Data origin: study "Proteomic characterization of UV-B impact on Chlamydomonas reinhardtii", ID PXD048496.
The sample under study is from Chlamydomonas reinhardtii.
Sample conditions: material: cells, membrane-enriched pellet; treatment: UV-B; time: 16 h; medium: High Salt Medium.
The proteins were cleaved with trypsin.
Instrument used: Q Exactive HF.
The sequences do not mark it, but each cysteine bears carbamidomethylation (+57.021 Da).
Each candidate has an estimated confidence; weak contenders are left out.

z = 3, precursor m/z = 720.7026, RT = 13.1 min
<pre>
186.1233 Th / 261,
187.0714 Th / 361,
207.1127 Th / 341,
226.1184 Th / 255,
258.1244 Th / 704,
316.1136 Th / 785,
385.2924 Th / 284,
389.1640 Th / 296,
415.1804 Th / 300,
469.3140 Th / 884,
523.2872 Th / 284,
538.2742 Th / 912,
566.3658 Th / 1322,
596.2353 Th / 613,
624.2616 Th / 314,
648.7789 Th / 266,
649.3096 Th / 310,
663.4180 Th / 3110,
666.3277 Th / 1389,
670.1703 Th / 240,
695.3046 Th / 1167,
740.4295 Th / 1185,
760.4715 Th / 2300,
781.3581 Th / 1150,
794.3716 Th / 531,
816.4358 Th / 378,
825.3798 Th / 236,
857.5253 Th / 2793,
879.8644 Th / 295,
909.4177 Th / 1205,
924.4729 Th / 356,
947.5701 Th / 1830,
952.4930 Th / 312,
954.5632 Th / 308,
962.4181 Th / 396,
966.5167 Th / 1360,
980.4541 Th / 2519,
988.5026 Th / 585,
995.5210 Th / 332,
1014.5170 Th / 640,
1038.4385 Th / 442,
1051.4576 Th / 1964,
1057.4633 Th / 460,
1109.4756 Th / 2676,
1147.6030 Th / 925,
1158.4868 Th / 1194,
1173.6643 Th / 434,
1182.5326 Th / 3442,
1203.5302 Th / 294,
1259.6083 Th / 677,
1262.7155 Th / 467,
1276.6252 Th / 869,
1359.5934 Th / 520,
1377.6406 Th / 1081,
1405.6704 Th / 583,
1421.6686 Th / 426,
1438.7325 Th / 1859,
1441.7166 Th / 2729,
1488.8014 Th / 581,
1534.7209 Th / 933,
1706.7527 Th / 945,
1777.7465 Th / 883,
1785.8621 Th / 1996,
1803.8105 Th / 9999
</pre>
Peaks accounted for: 469.3140 = y4+, 566.3658 = y5+, 663.4180 = y6+, 760.4715 = y7+, 857.5253 = y8+, 187.0714 = b2+, 316.1136 = b3+, 415.1804 = b4+, 1038.4385 = b9+, 1109.4756 = b10+, 1014.5170 = y19-NH3++
ID: DAEVVEEEHAPPPPPPPPKK (near certain, 99%)
Modified residues: none; Chemical formula: C98H150N24O31; Calculated monoisotopic mass: 2159.0899 Da; Error: -1.8 ppm; Cleavages seen: 10 of 19; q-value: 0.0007; Protein: Uncharacterized protein (CHLRE_06g304350v5, A8IN92); Species: Chlamydomonas reinhardtii; Observed mass: 2159.086 Da; Specificity: one end was not made by the enzyme